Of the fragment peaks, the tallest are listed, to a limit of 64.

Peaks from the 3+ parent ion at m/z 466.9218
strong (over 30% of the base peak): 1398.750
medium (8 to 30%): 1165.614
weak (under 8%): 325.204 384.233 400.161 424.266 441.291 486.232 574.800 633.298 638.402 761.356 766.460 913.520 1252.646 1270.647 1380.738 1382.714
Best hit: RPAVK[hydroxyisobutyryl]QFHDSK [0.90]
PTMs: hydroxyisobutyrylation on K5; Molecular formula: C62H99N19O18; Precursor mass error: +1.4 ppm; Share of listed intensity explained: 91%; Cleavages seen: 7 of 10; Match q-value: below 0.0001; Source protein: Large ribosomal subunit protein eL20 (Rpl18a, P62717); Residues: 139-149; Organism: Mus musculus; Precursor neutral mass: 1397.744 Da; Residues whose order the peaks leave open: R1-A3, H8-D9
Peaks accounted for: {"486.232": "y4", "633.298": "y5", "761.356": "y6", "325.204": "b3", "424.266": "b4", "638.402": "b5", "766.460": "b6", "913.520": "b7", "1165.614": "b9", "1252.646": "b10", "574.800": "b9-NH3++", "1398.750": "precursor", "400.161": "internal FHD"}

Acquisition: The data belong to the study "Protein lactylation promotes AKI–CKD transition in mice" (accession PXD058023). The sample analysed here came from Mus musculus. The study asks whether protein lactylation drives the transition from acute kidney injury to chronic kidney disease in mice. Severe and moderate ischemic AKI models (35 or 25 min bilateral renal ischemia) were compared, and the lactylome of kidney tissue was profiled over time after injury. Sample conditions: material: kidney. Proteolysis: trypsin. Mass spectrometer: timsTOF Pro. The software merged each recognised isotope cluster into one peak at charge 1.